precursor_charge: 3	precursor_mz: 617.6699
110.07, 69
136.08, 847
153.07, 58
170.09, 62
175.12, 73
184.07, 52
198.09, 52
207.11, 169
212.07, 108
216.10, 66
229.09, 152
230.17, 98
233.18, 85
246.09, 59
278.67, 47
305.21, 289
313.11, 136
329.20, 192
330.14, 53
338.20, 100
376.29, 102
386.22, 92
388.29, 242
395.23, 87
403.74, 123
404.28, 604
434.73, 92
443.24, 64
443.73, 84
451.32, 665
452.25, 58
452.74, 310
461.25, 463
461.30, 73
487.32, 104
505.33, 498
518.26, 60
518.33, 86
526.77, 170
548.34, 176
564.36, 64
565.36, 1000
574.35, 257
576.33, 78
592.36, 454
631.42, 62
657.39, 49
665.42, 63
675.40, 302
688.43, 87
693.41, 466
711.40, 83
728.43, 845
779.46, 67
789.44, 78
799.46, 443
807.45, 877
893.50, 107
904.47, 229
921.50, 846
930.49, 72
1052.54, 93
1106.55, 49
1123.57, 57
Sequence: [+304.2071]-VTSTNNMAYNK[+304.2071]
P(correct): 0.99
Mods: a TMTpro tag on the N-terminus and a TMTpro tag on K11
Chemical formula: C67[13C]14H133N17[15N]4O25S
Calculated monoisotopic mass: 1849.9853 Da
Precursor mass error: +1.4 ppm
Explained intensity: 74%
Backbone bonds with an ion: 10 of 10
Source protein: PDZ and LIM domain protein 5 (PDLIM5, Q96HC4)
Protein positions: 117-127
Organism: Homo sapiens
Measured neutral mass: 1849.988 Da
Order not shown by the fragments: none
Peaks accounted for:
* 565.36 = y2
* 807.45 = b5
* 136.08 = immonium Y
* 921.50 = b6
* 728.43 = y3
* 451.32 = y1
* 404.28 = b1
* 505.33 = b2
* 693.41 = b4
* 592.36 = b3
* 799.46 = y4
* 675.40 = b4-H2O
* 305.21 = whole tag
* 574.35 = b3-H2O
* 904.47 = b6-NH3
* 548.34 = y2-NH3
* 229.09 = int. NN
* 893.50 = a6
* 487.32 = b2-H2O
* 376.29 = a1
* 1052.54 = b7
* 711.40 = y3-NH3
* 789.44 = b5-H2O
* 779.46 = a5
* 216.10 = int. TN
* 564.36 = a3
* 665.42 = a4
* 246.09 = int. NM
* 1123.57 = b8
* 330.14 = int. TNN
* 198.09 = int. TN-H2O
* 1106.55 = b8-NH3

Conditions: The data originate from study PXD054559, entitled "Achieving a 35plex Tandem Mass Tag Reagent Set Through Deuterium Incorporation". The sample under study is from Homo sapiens. The sample: material: cells. Digestion: trypsin. Frag. method: HCD.